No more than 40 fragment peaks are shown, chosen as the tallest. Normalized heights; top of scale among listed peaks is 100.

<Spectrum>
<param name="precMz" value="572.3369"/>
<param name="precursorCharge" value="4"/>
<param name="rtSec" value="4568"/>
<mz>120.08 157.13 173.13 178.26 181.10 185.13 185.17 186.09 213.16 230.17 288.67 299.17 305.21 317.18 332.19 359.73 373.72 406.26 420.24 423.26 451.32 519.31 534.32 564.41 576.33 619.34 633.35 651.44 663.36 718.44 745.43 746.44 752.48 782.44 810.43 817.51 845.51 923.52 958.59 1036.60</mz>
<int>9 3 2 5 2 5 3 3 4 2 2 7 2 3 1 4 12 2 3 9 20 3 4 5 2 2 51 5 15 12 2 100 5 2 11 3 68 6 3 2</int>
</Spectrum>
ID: (tmtpro)-TQEFILNSPTVTSIK(tmtpro)
How sure: 99%
Explained intensity: 22%; Backbone bonds with an ion: 10 of 14; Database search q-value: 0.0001
Explained peaks:
- 451.32: y1
- 663.36: b3
- 810.43: b4
- 120.08: F immonium
- 923.52: b5
- 564.41: y2
- 752.48: y4
- 651.44: y3
- 534.32: b2
- 406.26: b1
- 1036.60: b6
- 782.44: a4
- 305.21: intact tag

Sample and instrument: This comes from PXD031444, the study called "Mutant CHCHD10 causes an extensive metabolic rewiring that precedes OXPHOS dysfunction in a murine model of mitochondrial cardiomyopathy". The analysed material came from Mus musculus. The digestion used trypsin. Acquisition details: instrument Orbitrap Fusion Lumos, fragmentation HCD.